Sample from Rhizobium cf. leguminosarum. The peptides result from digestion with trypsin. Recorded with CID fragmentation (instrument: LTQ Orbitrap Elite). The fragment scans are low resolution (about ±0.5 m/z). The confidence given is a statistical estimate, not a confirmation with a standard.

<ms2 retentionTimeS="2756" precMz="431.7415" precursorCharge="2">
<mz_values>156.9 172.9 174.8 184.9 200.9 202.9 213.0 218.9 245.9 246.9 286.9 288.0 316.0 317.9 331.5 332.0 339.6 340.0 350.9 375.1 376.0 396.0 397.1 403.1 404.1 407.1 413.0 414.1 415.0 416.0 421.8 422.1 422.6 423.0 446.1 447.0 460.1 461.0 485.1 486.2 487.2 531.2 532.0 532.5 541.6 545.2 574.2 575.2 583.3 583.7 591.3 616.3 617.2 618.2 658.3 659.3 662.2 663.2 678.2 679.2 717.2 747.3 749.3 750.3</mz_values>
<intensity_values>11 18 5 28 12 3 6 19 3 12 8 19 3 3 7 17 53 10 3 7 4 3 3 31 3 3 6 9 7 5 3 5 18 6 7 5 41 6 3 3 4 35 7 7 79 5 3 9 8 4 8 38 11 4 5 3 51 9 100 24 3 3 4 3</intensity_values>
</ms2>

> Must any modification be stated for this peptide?
None to report.

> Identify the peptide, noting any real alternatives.
  LAFAGDLR [high, 99%]

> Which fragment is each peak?
156.9 [a2 or y1-18], 184.9 [b2], 288.0 [y2], 332.0 [b3], 339.6 [y6^2], 403.1 [y3 or b4], 422.6 [precursor-18^2], 460.1 [y4], 461.0 [y4+i], 531.2 [y5], 532.0 [y5+i], 575.2 [b6], 678.2 [y6], 679.2 [y6+i], 749.3 [y7]

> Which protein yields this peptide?
VOC family protein (GR257_01240, A0A7K3V9L0, Rhizobium leguminosarum), residues 143 to 150 (not unique: other genes encoding it, 15).

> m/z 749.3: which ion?
At m/z 749.3: y7, corresponding to the last 7 residues (AFAGDLR), charge 1+.